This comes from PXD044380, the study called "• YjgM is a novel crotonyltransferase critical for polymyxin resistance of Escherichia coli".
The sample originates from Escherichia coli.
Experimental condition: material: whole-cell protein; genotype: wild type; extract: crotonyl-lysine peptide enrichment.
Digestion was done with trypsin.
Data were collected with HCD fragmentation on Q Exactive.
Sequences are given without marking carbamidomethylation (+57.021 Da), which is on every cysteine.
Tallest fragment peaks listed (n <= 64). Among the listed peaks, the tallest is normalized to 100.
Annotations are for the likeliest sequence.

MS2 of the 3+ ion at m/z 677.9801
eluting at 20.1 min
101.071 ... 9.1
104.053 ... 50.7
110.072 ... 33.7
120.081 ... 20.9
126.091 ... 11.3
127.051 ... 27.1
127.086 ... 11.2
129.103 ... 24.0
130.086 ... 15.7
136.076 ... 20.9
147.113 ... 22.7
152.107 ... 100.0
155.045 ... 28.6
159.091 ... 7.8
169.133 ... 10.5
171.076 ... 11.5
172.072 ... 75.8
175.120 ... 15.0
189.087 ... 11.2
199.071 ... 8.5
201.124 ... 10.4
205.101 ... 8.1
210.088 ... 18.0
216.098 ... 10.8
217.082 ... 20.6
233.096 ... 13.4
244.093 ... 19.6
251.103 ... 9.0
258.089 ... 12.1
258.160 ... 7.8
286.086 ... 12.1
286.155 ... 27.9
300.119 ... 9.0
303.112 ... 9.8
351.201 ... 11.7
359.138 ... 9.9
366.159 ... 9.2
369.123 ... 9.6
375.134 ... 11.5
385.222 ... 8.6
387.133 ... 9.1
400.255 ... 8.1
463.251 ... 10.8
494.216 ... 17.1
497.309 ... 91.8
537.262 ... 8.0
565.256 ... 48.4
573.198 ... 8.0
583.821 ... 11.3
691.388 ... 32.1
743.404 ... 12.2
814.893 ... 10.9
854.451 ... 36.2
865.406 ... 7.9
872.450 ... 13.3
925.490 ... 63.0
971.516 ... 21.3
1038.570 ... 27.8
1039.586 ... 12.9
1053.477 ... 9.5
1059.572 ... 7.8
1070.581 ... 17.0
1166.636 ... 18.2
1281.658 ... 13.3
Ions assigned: 147.113 y1 +K, 400.255 y3 +GK[+68.0262], 497.309 y4 +P, 691.388 y6 +GH, 854.451 y7 +Y, 925.490 y8 +A, 463.251 y8++, 1038.570 y9 +I, 1166.636 y11 +GA, 583.821 y11++, 1281.658 y12 +D, 814.893 y15++ +SEM, 865.406 y16++ +T, 172.072 b2 +GN, 303.112 b3 +M, 129.103 y1-H2O, 130.086 y1-NH3, 155.045 b2-NH3, 286.086 b3-NH3, 387.133 b4-NH3, 171.076 int(TS-H2O), 189.087 int(TS), 199.071 int(SE-H2O), 205.101 int(MT-CO), 217.082 int(SE), 233.096 int(MT), 244.093 int(DGA), 351.201 int(PGK[+68.0262]), 375.134 int(MDGA), 104.053 immonium M, 110.072 immonium H, 136.076 immonium Y
Shortlist:
#1 GNMTSEMDGAIAYGHPGK[+68.0262]K (almost certain)
Mods: crotonylation on K18; Precursor mass error: -0.3 ppm; Cleavages seen: 12 of 18; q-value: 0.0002; Observed mass: 2030.918 Da; Residues whose order the peaks leave open: G1-N2, S5-M7, G9-A10, G14-H15, G17-K18